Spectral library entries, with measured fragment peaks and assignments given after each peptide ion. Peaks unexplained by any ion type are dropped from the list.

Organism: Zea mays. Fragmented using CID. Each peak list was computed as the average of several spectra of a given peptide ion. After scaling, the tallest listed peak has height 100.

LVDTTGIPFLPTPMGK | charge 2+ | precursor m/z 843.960
(987.520 100) y9
(700.377 40) b7
(630.318 34) y6
(587.294 27) b6
(672.383 19) a7
(682.367 14) b7-H2O
(432.220 14) y4
(1157.624 13) y11
(569.284 12) b6-H2O
(743.400 10) y7
(512.263 9) b5-H2O
(429.228 6) b4
(559.299 5) a6
(1100.602 5) y10
(1258.671 5) y12
(328.180 5) b3
(530.275 5) b5
(375.144 5) DTTG internal
(494.258 4) y9^2
(890.469 4) y8
(944.497 4) b9
(1057.579 4) b10
(373.202 4) TTGI internal
(834.940 3) prec-H2O^2
(1474.741 3) y14
(533.266 3) y5
ID confidence: near certain, 99%

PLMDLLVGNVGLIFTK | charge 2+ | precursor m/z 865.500
(948.537 100) y9
(457.207 91) b4
(683.370 67) b6
(678.403 51) y6
(782.435 45) b7
(570.291 44) b5
(395.221 32) y3
(1047.610 30) y10
(1160.688 29) y11
(891.505 23) y8
(777.468 22) y7
(953.499 15) b9
(1052.585 13) b10
(183.146 13) a2
(508.305 13) y4
(342.198 12) DLL internal
(342.172 12) b3
(1034.528 11) b10-H2O
(284.194 11) GLI internal
ID confidence: near certain, 99%